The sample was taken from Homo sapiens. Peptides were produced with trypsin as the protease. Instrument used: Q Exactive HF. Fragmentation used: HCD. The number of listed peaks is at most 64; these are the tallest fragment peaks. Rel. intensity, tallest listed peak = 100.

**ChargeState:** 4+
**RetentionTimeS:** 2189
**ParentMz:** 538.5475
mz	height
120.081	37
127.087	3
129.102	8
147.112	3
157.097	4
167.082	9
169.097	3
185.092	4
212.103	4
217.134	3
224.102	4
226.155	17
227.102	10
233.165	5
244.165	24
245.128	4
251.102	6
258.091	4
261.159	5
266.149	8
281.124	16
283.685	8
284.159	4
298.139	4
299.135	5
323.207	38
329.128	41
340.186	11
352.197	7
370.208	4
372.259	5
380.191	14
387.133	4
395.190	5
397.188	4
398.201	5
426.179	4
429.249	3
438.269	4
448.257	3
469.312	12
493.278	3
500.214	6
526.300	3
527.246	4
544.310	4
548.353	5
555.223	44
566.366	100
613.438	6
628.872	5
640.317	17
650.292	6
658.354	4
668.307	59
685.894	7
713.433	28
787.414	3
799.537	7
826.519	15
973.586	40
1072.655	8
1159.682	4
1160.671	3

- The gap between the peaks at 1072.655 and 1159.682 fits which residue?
  A difference of 87.027 is observed; it matches serine (S), residue mass 87.032.

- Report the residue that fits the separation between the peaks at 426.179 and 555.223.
  Subtraction gives 129.044, which matches the residue mass of glutamate (E) (129.043).

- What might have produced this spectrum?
  C(cam)PAPELLGGPSVFLFPPKPK - 0.99

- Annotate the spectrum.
  120.08 [immonium F], 129.10 [y1-H2O], 147.11 [y1], 157.10 [internal-PS-CO], 167.08 [internal-PS-H2O], 169.10 [internal-PA], 185.09 [internal-PS], 212.10 [internal-GGP], 217.13 [internal-FP-CO], 226.16 [y2-H2O], 227.10 [internal-PE], 233.17 [internal-FL-CO], 244.17 [y2], 245.13 [internal-FP], 258.09 [b2], 261.16 [internal-FL], 266.15 [internal-PAP], 283.69 [y5++], 284.16 [internal-PSV], 298.14 [internal-APE], 299.14 [internal-GGPS], 323.21 [internal-PPK], 329.13 [b3], 340.19 [internal-PEL], 372.26 [y3], 395.19 [internal-PAPE], 426.18 [b4], 469.31 [y4], 544.31 [internal-PSVFL], 555.22 [b5], 566.37 [y5], 628.87 [y11++], 650.29 [b6-H2O], 668.31 [b6], 685.89 [y13++], 713.43 [y6], 826.52 [y7], 973.59 [y8], 1072.66 [y9], 1159.68 [y10]

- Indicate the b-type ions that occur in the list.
  b2, b3, b4, b5 and b6.

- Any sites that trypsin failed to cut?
  Missed cleavages: none.